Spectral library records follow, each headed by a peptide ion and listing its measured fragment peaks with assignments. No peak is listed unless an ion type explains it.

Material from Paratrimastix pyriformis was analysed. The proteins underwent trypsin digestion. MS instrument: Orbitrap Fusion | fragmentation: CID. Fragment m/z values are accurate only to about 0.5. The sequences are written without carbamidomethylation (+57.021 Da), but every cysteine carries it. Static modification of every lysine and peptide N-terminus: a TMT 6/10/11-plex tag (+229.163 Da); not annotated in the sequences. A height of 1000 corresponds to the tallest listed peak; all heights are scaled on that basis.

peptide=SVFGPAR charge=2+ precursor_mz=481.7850
MZ=158.09|INT=90 (y1-NH3)
MZ=175.30|INT=302 (y1)
MZ=289.22|INT=92 (a1)
MZ=317.22|INT=216 (b1)
MZ=326.18|INT=133 (y3-NH3)
MZ=343.43|INT=93 (y3)
MZ=388.20|INT=91 (a2)
MZ=416.30|INT=183 (b2)
MZ=472.87|INT=1000 (prec-H2O++)
MZ=547.29|INT=251 (y5)
MZ=563.27|INT=560 (b3)
MZ=620.37|INT=777 (b4)
MZ=646.45|INT=204 (y6)
MZ=788.54|INT=655 (b6)
Confidence in the match: probable